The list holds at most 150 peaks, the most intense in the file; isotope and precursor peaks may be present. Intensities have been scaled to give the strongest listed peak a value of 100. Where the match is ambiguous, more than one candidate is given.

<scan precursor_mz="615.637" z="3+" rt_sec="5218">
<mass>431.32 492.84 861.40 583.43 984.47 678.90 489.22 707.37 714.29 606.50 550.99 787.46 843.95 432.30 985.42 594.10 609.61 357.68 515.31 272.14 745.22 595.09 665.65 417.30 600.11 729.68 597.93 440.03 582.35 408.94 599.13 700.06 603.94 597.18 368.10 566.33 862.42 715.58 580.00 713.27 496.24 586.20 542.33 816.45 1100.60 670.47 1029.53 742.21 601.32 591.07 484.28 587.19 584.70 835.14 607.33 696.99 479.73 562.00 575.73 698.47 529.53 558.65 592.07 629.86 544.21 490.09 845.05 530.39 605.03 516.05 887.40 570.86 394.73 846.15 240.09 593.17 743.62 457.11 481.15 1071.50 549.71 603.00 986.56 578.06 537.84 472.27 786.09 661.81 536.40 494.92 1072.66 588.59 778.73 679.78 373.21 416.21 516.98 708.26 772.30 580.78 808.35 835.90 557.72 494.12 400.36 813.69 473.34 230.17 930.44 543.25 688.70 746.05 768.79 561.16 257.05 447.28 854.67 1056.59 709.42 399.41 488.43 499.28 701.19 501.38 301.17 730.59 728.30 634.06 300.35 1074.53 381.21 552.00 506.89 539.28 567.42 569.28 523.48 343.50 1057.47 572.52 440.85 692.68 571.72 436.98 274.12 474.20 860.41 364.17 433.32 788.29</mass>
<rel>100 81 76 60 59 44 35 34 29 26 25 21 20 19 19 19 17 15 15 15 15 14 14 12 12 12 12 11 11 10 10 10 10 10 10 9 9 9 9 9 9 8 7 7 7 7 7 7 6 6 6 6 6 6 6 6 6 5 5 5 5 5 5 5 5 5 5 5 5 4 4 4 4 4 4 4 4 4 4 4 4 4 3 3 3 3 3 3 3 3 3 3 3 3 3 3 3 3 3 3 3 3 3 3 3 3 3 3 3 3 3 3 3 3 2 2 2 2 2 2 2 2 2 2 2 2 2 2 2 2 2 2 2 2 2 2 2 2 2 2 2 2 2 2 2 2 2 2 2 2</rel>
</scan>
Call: [+229.1629]-QNQNFPAAQQGC[+57.0215]PR - 99%
Elemental formula: C74[13C]4H122N25[15N]O24S; Theoretical neutral mass: 1843.8951 Da; Matched intensity: 50%; Observed mass: 1843.889 Da
Ion assignments: b5^2+ at 431.32, y9^2+ at 492.84, b5 at 861.40, y9 at 984.47, b10^2+ at 678.90, y4 at 489.22, b11^2+ at 707.37, b4 at 714.29, b8^2+ at 550.99, b12^2+ at 787.46, y9 isotope at 985.42, precursor-18^3+ at 609.61, b4^2+ at 357.68, b7^2+ at 515.31, y2 at 272.14, y6 at 745.22, b3-18 at 582.35, y7^2+ at 408.94, y10^2+ at 566.33, b5 isotope at 862.42, b8 at 1100.60, b7 at 1029.53, y4 isotope at 490.09, y8 at 887.40, b2 at 472.27, y6 isotope at 746.05

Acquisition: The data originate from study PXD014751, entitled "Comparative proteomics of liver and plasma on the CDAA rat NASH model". The sample derives from Rattus norvegicus. The digest was prepared with trypsin. MS2 spectra: CID, acquired on Orbitrap Fusion Lumos. Low-resolution MS/MS; allow 0.5 m/z on fragment masses.